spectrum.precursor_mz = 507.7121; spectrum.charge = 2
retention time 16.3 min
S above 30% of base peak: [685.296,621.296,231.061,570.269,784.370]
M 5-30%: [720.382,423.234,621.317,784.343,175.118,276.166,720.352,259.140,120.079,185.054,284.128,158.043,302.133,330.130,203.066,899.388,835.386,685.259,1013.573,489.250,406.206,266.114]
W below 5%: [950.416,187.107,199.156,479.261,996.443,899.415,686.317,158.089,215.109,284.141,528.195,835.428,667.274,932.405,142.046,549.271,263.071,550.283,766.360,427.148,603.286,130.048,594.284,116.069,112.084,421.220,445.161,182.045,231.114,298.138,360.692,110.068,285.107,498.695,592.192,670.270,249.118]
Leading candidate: N[+0.9840]DVDM[+15.9949]FTR
Assignment confidence: very high, 99%
Chemical formula: C41H63N11O17S | Theoretical neutral mass: 1013.4124 Da | Precursor error: -2.7 ppm | Bonds covered: 7 of 7 | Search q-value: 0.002 | Measured neutral mass: 1013.410 Da | Order not shown by the fragments: none
What each peak is: 112.084 is Imm-R-NH3; 120.079 is Imm-F; 175.118 is y1+; 203.066 is a2+; 231.061 is b2+; 231.114 is int FT-H2O; 249.118 is int FT; 259.140 is y2-NH3+; 263.071 is int DM[+15.9949]; 276.166 is y2+; 302.133 is a3+; 330.130 is b3+; 406.206 is y3-NH3+; 423.234 is y3+; 427.148 is b4-H2O+; 445.161 is b4+; 528.195 is b5-CH4SO+; 570.269 is y4+; 592.192 is b5+; 621.296 is y5-CH4SO+; 685.296 is y5+; 766.360 is y6-H2O+; 784.370 is y6+; 835.386 is y7-CH4SO+; 899.388 is y7+

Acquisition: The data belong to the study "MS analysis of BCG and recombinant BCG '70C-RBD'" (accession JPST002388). Sample conditions: organism: Mycobacterium bovis BCG; medium: Sauton medium; extract: SDS-PAGE gel band, in-gel trypsin digest. Digestion: trypsin. Acquisition instrument: TripleTOF 5600.